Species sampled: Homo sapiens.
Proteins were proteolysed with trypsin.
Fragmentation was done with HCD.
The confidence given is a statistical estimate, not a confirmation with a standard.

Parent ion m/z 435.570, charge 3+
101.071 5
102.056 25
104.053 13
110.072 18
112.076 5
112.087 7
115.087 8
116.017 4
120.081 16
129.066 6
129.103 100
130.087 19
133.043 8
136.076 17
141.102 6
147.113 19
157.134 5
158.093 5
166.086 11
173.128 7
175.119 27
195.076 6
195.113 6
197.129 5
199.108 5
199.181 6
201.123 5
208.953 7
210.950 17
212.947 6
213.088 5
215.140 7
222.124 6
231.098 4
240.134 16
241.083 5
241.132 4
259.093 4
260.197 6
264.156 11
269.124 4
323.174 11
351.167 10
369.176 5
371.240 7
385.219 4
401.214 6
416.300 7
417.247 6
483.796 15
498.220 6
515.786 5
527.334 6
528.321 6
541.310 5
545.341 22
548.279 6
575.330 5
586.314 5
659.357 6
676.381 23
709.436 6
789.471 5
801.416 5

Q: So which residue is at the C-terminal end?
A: Lysine, i.e. K.

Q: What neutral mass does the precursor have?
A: 1303.688 Da. Working: subtract the proton mass 1.00728 from the m/z, then multiply by 3.

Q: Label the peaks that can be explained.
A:
m/z 129.103: y1-H2O
m/z 102.056: a1
m/z 676.381: y5
m/z 545.341: y4
m/z 130.087: y1-NH3
m/z 147.113: y1
m/z 240.134: b2-H2O
m/z 104.053: M immonium
m/z 112.087: R-NH3 immonium
m/z 416.300: y3
m/z 527.334: y4-H2O
m/z 498.220: b4-H2O
m/z 260.197: y2
m/z 659.357: y5-NH3
m/z 369.176: b3-H2O
m/z 789.471: y6

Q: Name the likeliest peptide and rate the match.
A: EKEELMERLK
Match probability: 99%
Other possibilities: none

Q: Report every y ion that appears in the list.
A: y1, y2, y3, y4, y5 and y6.

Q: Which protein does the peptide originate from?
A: Moesin (MSN, P26038), residues 343 to 352; number of other genes with the same peptide: 1.

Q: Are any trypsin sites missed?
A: The number of missed sites is 2: after K2 and R8.

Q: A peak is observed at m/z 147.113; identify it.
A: The peak at m/z 147.113 is y1: the last residue (K), charge 1+.